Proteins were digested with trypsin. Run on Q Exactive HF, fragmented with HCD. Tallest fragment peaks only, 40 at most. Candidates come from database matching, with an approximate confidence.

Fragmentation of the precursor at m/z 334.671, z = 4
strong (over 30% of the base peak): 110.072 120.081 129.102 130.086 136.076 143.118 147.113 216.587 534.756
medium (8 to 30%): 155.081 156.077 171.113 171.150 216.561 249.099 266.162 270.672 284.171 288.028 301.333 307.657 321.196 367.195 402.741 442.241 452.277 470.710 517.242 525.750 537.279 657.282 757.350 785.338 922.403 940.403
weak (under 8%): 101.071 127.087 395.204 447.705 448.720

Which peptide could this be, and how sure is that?
PGLSCRFYQHK [very high, 99%]

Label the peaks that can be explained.
143.118 [int(GL-CO)] | 110.072 [imm. H] | 534.756 [y8++] | 147.113 [y1] | 129.102 [y1-H2O] | 120.081 [imm. F] | 136.076 [imm. Y] | 130.086 [y1-NH3] | 525.750 [y8-H2O++] | 307.657 [b6++] | 155.081 [b2] | 284.171 [y2] | 266.162 [y2-H2O] | 171.113 [int(GL)] | 127.087 [a2] | 101.071 [imm. Q] | 395.204 [y3-NH3]

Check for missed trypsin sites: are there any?
Total missed: 1 (after R6).

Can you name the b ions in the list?
b2 and b6.

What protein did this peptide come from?
Eukaryotic translation initiation factor 2 subunit 1 (Eif2s1, Q6ZWX6), residues 2 to 12.